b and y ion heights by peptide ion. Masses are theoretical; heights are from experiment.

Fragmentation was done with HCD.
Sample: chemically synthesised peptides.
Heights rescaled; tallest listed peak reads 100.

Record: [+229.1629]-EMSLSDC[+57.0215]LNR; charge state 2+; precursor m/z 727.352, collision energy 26
(175.119 23.0) y1
(289.162 2.0) y2
(359.213 27.0) b1
(402.246 2.0) y3
(490.253 15.0) b2
(562.277 100.0) y4
(577.285 14.0) b3
(677.304 4.0) y5
(690.369 17.0) b4
(764.336 10.0) y6
(777.401 9.0) b5
(877.420 9.0) y7
(892.428 96.0) b6
(964.452 18.0) y8
(1052.459 17.0) b7
(1095.492 27.0) y9
(1165.543 13.0) b8
(1279.586 17.0) b9

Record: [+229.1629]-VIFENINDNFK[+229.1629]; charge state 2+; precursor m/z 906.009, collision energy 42
(329.239 100.0) b1
(376.276 29.0) y1
(442.323 51.0) b2
(523.344 14.0) y2
(589.391 20.0) b3
(637.387 24.0) y3
(718.434 21.0) b4
(752.414 8.0) y4
(832.477 20.0) b5
(866.457 7.0) y5
(945.561 3.0) b6
(979.541 2.0) y6
(1059.604 1.0) b7
(1093.584 3.0) y7
(1174.631 3.0) b8
(1369.695 2.0) y9

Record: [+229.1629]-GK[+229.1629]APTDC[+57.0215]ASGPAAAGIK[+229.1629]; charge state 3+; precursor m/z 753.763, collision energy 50
(287.192 16.0) b1
(322.728 10.0) b2++
(358.247 20.0) b3++
(376.276 82.0) y1
(406.773 3.0) b4++
(457.297 11.0) b5++
(489.360 13.0) y2
(514.811 100.0) b6++
(546.381 40.0) y3
(594.826 24.0) b7++
(616.337 7.0) y11++
(617.418 31.0) y4
(630.345 9.0) b8++
(644.450 32.0) b2
(673.850 9.0) y12++
(688.456 15.0) y5
(702.371 10.0) b10++
(715.487 15.0) b3
(759.493 10.0) y6
(856.545 3.0) y7
(913.587 3.0) b5
(1028.614 19.0) b6
(1188.645 4.0) b7
(1259.682 3.0) b8

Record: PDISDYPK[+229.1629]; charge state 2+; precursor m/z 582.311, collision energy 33
(213.087 66.0) b2
(326.171 16.0) b3
(376.276 14.0) y1
(413.203 7.0) b4
(473.328 100.0) y2
(528.230 17.0) b5
(636.392 31.0) y3
(691.293 3.0) b6
(751.419 13.0) y4
(838.451 26.0) y5
(951.535 7.0) y6
(1066.562 5.0) y7

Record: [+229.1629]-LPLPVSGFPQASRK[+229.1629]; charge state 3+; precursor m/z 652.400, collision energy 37
(343.254 96.0) b1
(345.727 1.0) y4++
(376.276 10.0) y1
(440.307 6.0) b2
(458.282 13.0) y6++
(531.817 2.0) y7++
(553.391 29.0) b3
(560.327 4.0) y8++
(603.843 13.0) y9++
(619.409 2.0) y3
(690.446 2.0) y4
(701.904 100.0) y11++
(749.512 4.0) b5
(758.446 11.0) y12++
(790.462 1.0) b13++
(806.972 89.0) y13++
(818.505 2.0) y5
(836.544 2.0) b6
(893.566 10.0) b7
(915.557 21.0) y6
(1040.634 7.0) b8
(1062.626 2.0) y7
(1119.647 6.0) y8
(1206.679 11.0) y9
(1305.748 3.0) y10
(1402.800 16.0) y11
(1515.885 1.0) y12

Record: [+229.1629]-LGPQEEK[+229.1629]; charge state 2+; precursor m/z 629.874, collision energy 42
(343.254 90.0) b1
(376.276 80.0) y1
(400.276 53.0) b2
(505.318 53.0) y2
(625.387 22.0) b4
(634.361 42.0) y3
(754.430 26.0) b5
(762.419 13.0) y4
(859.472 43.0) y5
(883.472 18.0) b6
(916.494 100.0) y6

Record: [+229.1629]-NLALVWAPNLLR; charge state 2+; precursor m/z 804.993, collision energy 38
(175.119 72.0) y1
(344.213 78.0) b1
(457.297 64.0) b2
(528.334 92.0) b3
(612.383 31.0) y5
(641.418 100.0) b4
(683.420 37.0) y6
(740.487 86.0) b5
(869.499 49.0) y7
(968.568 48.0) y8
(997.603 38.0) b7
(1081.652 47.0) y9
(1152.689 70.0) y10